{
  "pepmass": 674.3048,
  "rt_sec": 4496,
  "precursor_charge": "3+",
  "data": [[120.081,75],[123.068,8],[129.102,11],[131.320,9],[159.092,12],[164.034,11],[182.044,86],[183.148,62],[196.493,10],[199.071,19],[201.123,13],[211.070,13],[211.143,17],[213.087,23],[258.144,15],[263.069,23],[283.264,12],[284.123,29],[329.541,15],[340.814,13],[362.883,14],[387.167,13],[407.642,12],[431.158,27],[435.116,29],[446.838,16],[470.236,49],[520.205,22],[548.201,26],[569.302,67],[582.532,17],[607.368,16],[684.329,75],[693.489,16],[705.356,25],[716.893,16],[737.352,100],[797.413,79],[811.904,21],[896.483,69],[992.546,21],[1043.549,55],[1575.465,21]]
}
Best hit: DM(ox)DGLPDAM(ox)FVIDVGHEK
Posterior probability: 0.99
Modified residues: oxidation on M2 and oxidation on M9; Molecular formula: C86H133N21O31S2; Mass error: +0.4 ppm; Intensity explained: 70%; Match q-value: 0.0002; Protein: Small ribosomal subunit protein uS2 (rpsB, A0A2K8UD08); Location: 153-170; Protein's organism: Candidatus Thiodictyon
Annotation:
m/z 737.352: y13++
m/z 797.413: y7
m/z 684.329: y6
m/z 120.081: imm F
m/z 896.483: y8
m/z 569.302: y5
m/z 183.148: int(LP-CO)
m/z 1043.549: y9
m/z 470.236: y4
m/z 435.116: b4
m/z 284.123: int(PDA)
m/z 431.158: int(PDAM(ox))
m/z 548.201: b5
m/z 705.356: y13-CH4SO++
m/z 213.087: int(PD)
m/z 263.069: b2
m/z 520.205: a5
m/z 199.071: b2-CH4SO
m/z 211.143: int(LP)
m/z 258.144: y2-H2O
m/z 129.102: y1-H2O

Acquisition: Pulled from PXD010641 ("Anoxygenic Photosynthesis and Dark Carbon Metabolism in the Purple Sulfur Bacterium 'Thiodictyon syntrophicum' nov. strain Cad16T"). Taxonomy: Candidatus Thiodictyon syntrophicum str. Cad16. Cell pellets lysed in sodium deoxycholate, sonicated, digested with iST kit; nanoLC C18 column, Q Exactive DDA, label-free quantification with MaxQuant. Conditions of this sample: strain: Cad16T; genome: GCA_002813775.1; material: cells from in situ dialysis bag culture; medium: autotrophic Pfennig's medium II; setting: Lake Cadagno chemocline, in situ. Proteolysis was carried out with trypsin. Instrument: Q Exactive, HCD.